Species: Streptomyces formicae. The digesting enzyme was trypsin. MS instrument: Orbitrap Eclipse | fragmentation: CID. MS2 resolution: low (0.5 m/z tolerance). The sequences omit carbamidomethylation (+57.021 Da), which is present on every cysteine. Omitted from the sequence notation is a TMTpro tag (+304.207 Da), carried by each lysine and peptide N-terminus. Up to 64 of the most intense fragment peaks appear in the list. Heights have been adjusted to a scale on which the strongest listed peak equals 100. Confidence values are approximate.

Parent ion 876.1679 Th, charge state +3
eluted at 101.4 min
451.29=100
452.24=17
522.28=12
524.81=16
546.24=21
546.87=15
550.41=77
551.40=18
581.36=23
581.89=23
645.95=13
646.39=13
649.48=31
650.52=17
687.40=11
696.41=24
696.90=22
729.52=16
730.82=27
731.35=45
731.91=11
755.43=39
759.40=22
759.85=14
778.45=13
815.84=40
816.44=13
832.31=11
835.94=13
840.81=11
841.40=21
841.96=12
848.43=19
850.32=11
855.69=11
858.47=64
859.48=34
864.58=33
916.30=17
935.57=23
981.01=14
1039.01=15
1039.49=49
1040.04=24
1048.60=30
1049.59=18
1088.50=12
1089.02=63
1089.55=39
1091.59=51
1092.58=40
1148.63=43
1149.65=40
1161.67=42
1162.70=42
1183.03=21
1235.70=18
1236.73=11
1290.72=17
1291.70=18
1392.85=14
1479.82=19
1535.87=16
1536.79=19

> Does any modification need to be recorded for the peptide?
No modifications to list.

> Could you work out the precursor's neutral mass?
2625.482 Da, obtained as 3 × (m/z − 1.00728).

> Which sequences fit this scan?
AFELGLLIETSGPESEVVK
Confidence in the match: very likely
Lower-ranked matches: AFELGLLLETSGPESEVVK (long shot)
I/L variants: identical fragment masses.

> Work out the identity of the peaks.
y1 +K at 451.29, y2 +V at 550.41, y3 +V at 649.48, y4 +E at 778.45, y7 +PES at 1091.59, y7^2 at 546.24, y8 +G at 1148.63, y9 +S at 1235.70, b6 at 935.57, b7 +L at 1048.60, b8 +I at 1161.67, b9 +E at 1290.72, b9^2 at 645.95, b10^2 +T at 696.41, b12 +SG at 1535.87, b17^2 at 1039.49, b18^2 +V at 1089.02, b10-H2O^2 at 687.40, b12-H2O^2 at 759.40, y1 isotope at 452.24, y2 isotope at 551.40, y3 isotope at 650.52, b7 isotope at 1049.59, y7 isotope at 1092.58, y9 isotope at 1236.73, b9 isotope at 1291.70, b12 isotope at 1536.79

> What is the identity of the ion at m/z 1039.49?
Identity of m/z 1039.49: b17^2 - the first 17 residues (AFELGLLIETSGPESEV), charge 2+.

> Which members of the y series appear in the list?
y1, y2, y3, y4, y7, y8 and y9.

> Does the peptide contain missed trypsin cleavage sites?
Missed sites: 0.

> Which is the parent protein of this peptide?
Diaminobutyrate--2-oxoglutarate transaminase (KY5_1778, A0A291Q5L6), residues 378 to 396; number of other genes with the same peptide: 1.